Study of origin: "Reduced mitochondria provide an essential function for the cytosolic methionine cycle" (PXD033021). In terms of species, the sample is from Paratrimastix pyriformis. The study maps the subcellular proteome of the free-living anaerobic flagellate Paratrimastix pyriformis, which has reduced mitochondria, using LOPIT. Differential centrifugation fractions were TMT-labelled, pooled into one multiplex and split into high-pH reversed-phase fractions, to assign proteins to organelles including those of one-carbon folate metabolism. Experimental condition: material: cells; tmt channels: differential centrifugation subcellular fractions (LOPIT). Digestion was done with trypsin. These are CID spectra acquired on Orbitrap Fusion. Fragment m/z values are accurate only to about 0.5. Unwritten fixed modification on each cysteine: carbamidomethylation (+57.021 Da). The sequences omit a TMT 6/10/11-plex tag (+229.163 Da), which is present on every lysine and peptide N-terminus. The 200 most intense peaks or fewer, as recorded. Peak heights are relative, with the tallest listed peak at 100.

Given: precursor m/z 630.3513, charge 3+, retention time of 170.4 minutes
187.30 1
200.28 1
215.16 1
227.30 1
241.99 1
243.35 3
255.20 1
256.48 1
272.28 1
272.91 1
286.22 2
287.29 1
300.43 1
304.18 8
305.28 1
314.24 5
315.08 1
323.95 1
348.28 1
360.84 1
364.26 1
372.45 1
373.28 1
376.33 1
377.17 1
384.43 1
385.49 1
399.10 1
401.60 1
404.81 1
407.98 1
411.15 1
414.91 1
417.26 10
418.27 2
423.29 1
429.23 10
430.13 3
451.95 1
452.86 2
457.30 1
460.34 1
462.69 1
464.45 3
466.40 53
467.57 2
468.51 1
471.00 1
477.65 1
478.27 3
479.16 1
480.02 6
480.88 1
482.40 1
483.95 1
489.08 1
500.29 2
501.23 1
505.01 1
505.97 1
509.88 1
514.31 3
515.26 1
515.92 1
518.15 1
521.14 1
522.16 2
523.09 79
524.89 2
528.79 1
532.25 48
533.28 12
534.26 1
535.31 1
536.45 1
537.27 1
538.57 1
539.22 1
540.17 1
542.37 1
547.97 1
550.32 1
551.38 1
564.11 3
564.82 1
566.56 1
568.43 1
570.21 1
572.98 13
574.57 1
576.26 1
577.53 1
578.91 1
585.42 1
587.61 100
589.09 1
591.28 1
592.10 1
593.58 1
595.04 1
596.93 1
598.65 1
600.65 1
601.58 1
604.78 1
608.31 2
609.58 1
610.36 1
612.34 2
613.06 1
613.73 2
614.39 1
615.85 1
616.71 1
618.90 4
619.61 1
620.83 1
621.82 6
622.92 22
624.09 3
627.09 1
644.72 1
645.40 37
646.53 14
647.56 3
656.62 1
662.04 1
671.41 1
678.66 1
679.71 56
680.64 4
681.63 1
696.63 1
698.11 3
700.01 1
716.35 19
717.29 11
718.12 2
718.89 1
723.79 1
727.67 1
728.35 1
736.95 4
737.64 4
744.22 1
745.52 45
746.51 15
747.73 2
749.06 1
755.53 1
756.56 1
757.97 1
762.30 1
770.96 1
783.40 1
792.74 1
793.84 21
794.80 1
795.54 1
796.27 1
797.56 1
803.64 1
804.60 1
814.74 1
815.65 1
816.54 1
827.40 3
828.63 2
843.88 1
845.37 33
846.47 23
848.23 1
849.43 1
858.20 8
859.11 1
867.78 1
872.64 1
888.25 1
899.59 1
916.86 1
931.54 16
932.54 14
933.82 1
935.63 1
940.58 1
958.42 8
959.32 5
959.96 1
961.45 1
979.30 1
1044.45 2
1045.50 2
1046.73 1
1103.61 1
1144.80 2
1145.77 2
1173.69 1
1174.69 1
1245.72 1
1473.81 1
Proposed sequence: FTPAVWLEALDIER (prob. 99%)
Formula: C86[13C]4H138N19[15N]O24 | Error: +1.2 ppm | Share of listed intensity explained: 74% | Backbone bonds with an ion: 10 of 13 | Taxon: Paratrimastix pyriformis | Precursor neutral mass: 1888.032 Da | Order not fixed by the main ion series: F1-T2, P3-V5
Matched peaks: y2 = 304.18, y3 = 417.26, y3 isotope = 418.27, b6^2+ = 466.40, b2 = 478.27, b2 isotope = 479.16, y8^2+ = 480.02, b7^2+ = 523.09, y4 = 532.25, y4 isotope = 533.28, y9^2+ = 572.98, b8^2+ = 587.61, y5 = 645.40, y5 isotope = 646.53, b10^2+ = 679.71, y6 = 716.35, y6 isotope = 717.29, b11^2+ = 736.95, b5 = 745.52, b5 isotope = 746.51, b12^2+ = 793.84, y7-H2O = 827.40, y7 = 845.37, y7 isotope = 846.47, b13^2+ = 858.20, b6 = 931.54, y8 = 958.42, y8 isotope = 959.32